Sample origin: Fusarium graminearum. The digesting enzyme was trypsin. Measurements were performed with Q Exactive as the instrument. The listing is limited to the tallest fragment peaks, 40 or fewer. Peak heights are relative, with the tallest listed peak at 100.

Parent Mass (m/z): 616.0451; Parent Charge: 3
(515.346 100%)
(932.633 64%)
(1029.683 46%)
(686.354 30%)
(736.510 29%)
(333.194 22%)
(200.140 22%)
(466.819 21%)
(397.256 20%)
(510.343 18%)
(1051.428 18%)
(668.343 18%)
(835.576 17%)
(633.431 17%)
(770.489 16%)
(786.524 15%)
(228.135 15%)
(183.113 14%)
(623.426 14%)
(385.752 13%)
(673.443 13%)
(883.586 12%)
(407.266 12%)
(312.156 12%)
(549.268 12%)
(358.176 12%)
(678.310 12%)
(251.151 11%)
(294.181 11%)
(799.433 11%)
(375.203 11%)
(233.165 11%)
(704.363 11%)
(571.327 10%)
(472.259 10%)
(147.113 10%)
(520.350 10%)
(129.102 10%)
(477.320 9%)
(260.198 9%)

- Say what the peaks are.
  147.113: y1+
260.198: y2+
397.256: y3+
510.343: y4+
623.426: y5+
736.510: y6+
835.576: y7+
932.633: y8+
466.819: y8++
1029.683: y9+
515.346: y9++
228.135: b2+
375.203: b3+
704.363: b6+
129.102: y1-H2O+
358.176: b3-NH3+
686.354: b6-H2O+
799.433: b7-H2O+
200.140: a2+
251.151: internal LH
294.181: internal PPV
407.266: internal LPPV
477.320: internal LILH
520.350: internal PPVLI
633.431: internal PPVLIL
673.443: internal PVLILH

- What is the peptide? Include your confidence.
  QVFIESLPPVLILHLK
How sure: 99%
Probably co-isolated: VLGVMALLDEEETDWK, charge 3, m/z 616.64; its peaks: y2+ 333.194, y4+ 549.268, b6+ 571.327, y5+ 678.310, y8+ 1051.428